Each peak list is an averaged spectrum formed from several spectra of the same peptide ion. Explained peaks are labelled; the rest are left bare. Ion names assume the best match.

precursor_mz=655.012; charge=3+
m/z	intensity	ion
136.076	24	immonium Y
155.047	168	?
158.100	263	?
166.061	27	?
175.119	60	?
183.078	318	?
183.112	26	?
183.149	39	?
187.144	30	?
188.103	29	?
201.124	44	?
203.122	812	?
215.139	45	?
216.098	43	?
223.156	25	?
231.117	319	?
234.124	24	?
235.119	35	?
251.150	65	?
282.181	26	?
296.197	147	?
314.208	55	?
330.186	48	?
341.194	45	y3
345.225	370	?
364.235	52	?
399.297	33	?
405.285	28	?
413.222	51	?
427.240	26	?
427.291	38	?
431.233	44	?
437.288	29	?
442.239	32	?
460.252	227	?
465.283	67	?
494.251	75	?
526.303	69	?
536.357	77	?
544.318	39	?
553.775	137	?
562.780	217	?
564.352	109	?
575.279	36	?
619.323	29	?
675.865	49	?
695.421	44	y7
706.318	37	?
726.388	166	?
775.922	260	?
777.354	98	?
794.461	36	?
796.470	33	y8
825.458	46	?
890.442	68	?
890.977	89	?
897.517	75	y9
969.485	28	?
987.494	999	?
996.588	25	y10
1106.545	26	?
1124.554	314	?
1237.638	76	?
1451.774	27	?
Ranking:
1. N[+0.9840]TLLYTEMVTTGAIIHGK - probable
Molecular formula: C87H143N21O28S
Monoisotopic mass: 1962.0132 Da
Bonds covered: 5 of 17
From protein: tRNA-dihydrouridine(20/20a) synthase (dusA, P32695)
Residues whose order the peaks leave open: N1-M8, G12-I15, H16-K18

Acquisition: Species sampled: Escherichia coli. MS2 fragmentation method: HCD.